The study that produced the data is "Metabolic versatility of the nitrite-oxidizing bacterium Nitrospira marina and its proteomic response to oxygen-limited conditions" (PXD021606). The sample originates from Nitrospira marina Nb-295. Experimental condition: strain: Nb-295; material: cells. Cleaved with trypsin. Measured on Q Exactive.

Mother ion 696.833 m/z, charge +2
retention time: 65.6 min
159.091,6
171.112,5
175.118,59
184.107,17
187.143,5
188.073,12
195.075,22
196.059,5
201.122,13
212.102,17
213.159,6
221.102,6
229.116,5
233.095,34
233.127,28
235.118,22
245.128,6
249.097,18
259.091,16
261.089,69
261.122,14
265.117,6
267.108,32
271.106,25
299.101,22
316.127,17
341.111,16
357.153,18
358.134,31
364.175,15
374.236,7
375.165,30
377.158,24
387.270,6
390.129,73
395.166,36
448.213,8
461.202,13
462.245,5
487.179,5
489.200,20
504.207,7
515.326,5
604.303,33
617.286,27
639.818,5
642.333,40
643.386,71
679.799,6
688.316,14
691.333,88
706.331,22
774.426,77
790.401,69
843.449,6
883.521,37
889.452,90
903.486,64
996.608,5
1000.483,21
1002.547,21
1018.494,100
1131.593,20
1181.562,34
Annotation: [(175.118, "y1"), (387.270, "y3"), (515.326, "y4"), (643.386, "y6"), (774.426, "y7"), (889.452, "y8"), (1018.494, "y9"), (1181.562, "y10"), (212.102, "b2"), (375.165, "b3"), (504.207, "b4"), (1000.483, "y9-H2O"), (195.075, "b2-NH3"), (357.153, "b3-H2O"), (487.179, "b4-NH3"), (184.107, "a2"), (688.316, "parent-NH3++")]
Likeliest peptide: NPYEN(deam)MGAQLVR (very strong)
Mods: deamidation on N5; Bonds covered: 8 of 11; Observed mass: 1391.651 Da; Order not shown by the fragments: N1-P2, G7-A8, L10-V11